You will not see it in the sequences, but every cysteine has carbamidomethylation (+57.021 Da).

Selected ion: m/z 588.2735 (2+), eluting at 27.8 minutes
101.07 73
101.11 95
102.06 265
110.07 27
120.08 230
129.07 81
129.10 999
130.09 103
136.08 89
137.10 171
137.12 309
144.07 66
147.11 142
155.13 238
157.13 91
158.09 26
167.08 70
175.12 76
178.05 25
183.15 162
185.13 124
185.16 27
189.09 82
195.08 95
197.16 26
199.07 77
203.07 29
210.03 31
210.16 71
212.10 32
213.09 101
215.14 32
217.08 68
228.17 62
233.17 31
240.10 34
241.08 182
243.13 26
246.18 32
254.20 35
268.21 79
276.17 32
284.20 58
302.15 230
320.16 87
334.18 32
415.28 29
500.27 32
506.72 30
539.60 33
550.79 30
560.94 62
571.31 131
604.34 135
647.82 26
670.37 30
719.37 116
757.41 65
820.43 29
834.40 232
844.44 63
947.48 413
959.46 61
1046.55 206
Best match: DTDSSVASEVR[Label:13C(6)15N(4)] (strong, 90%)
Modified residues: a heavy SILAC label on R11; Elemental formula: C39[13C]6H76N10[15N]4O22; Error: -1.4 ppm; Explained intensity: 16%; Precursor neutral mass: 1174.532 Da; Residues whose order the peaks leave open: D1-T2, S8-E9
Labelled peaks: 102.06 = E immonium, 185.13 = y1, 189.09 = a2, 199.07 = b2-H2O, 217.08 = b2, 284.20 = y2, 500.27 = y4, 571.31 = y5, 670.37 = y6, 757.41 = y7, 844.44 = y8, 959.46 = y9

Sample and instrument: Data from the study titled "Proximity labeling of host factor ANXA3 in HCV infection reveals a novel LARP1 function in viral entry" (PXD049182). Sample conditions: organism: Homo sapiens; hepatitis C virus; strain: Huh7.5; material: cell lysate streptavidin pull-down; extract: biotinylated proteins, streptavidin enrichment, in-gel trypsin digest. Proteolysis: trypsin. Mass spectrometer Q Exactive, fragmentation HCD.